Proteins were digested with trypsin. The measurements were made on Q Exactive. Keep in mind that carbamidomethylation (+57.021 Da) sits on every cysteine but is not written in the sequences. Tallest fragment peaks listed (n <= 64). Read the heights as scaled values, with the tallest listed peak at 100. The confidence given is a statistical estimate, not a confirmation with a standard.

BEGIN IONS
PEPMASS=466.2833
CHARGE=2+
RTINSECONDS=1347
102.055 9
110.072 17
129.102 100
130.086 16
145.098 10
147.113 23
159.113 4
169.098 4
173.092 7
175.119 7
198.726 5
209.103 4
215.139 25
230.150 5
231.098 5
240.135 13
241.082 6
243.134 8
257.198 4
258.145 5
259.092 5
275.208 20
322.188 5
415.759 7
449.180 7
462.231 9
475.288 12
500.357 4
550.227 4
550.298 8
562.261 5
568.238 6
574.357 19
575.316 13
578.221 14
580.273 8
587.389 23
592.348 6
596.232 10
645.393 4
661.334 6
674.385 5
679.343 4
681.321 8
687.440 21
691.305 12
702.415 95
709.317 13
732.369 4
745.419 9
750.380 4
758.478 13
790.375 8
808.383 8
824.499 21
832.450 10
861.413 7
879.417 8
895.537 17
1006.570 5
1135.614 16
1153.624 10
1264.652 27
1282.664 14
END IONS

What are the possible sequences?
TKDSVILR
Confidence in the match: secure

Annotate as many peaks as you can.
702.415  y6+
587.389  y5+
175.119  y1+
415.759  y7++
230.150  b2+
500.357  y4+
Further peaks fit a co-eluting peptide: IEEEAHLVAEKK, 3+, precursor 465.92. Ions: y1+ 147.113, b2+ 243.134, y2+ 275.208, y4+ 475.288, y5+ 574.357, y6+ 687.440, b6+ 709.317, y7+ 824.499, y8+ 895.537, y10+ 1153.624, y11+ 1282.664